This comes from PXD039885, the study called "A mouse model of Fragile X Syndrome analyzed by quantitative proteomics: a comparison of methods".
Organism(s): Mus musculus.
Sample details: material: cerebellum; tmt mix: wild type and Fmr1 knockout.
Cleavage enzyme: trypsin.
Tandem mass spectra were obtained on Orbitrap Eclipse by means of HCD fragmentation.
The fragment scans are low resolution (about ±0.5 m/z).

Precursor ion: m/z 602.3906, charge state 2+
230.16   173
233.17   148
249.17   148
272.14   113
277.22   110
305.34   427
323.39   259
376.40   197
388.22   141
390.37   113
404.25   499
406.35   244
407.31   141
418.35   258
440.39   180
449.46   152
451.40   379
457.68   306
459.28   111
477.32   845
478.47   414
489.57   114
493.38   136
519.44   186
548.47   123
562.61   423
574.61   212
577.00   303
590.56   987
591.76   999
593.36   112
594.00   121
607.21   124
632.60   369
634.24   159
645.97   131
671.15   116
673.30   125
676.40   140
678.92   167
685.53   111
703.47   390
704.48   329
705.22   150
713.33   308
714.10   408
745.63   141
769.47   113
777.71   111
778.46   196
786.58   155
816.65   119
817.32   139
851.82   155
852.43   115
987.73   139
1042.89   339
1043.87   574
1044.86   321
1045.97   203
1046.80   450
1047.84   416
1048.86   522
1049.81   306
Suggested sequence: [+304.2071]-LTILAVNR
Confidence in the match: fairly confident
Chemical formula: C48[13C]7H99N13[15N]2O14 | Calculated mass: 1202.7671 Da | Intensity explained: 13% | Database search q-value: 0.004 | Species: Mus musculus | Measured neutral mass: 1202.767 Da
Ions assigned: 632.60 = b3+; 418.35 = b1+; 519.44 = b2+; 230.16 = y4++; 786.58 = y7+; 745.63 = b4+; 388.22 = y3+; 816.65 = b5+; 390.37 = a1+; 272.14 = y2-NH3+; 769.47 = y7-NH3+; 593.36 = precursor-H2O++; 685.53 = y6+; 459.28 = y4+